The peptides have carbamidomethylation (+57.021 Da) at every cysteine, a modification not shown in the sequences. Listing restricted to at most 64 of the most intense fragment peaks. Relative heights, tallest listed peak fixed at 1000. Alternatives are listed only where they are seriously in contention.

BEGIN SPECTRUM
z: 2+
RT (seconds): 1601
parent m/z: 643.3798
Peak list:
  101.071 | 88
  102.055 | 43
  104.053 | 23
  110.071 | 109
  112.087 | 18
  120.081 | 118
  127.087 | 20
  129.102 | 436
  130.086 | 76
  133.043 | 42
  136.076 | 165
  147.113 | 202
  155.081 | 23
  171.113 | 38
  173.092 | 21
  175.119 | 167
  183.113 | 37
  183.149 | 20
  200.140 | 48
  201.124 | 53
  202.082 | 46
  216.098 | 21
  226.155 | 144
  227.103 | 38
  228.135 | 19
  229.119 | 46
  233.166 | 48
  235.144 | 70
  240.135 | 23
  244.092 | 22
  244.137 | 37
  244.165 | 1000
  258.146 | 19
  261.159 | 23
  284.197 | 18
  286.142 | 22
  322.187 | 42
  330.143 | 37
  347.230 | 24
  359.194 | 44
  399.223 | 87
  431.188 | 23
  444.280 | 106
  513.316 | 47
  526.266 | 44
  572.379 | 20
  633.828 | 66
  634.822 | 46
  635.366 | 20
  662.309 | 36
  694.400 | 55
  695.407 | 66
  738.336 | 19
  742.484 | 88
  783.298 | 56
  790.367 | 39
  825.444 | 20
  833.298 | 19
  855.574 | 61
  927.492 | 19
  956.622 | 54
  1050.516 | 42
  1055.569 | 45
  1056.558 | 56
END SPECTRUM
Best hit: SNQTLVAKPSLK (confident, 99%)
Chemical formula: C56H100N16O18; Calculated mass: 1284.7402 Da; Explained intensity: 29%; Bonds covered: 8 of 11
Fragment ions: Q immonium = 101.071; y1-H2O = 129.102; y1-NH3 = 130.086; y1 = 147.113; b2 = 202.082; b3 = 330.143; y3 = 347.230; b4 = 431.188; y4 = 444.280; b5-H2O = 526.266; y5 = 572.379; y7 = 742.484; b8-NH3 = 825.444; y8 = 855.574; y9 = 956.622

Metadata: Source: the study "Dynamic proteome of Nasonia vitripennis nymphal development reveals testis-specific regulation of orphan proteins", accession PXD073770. Organism(s): Nasonia vitripennis. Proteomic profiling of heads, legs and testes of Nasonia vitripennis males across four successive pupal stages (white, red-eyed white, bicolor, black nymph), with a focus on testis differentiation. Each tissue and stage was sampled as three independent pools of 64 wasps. The proteins had been digested by trypsin. Mass spectrometer used: Q Exactive HF.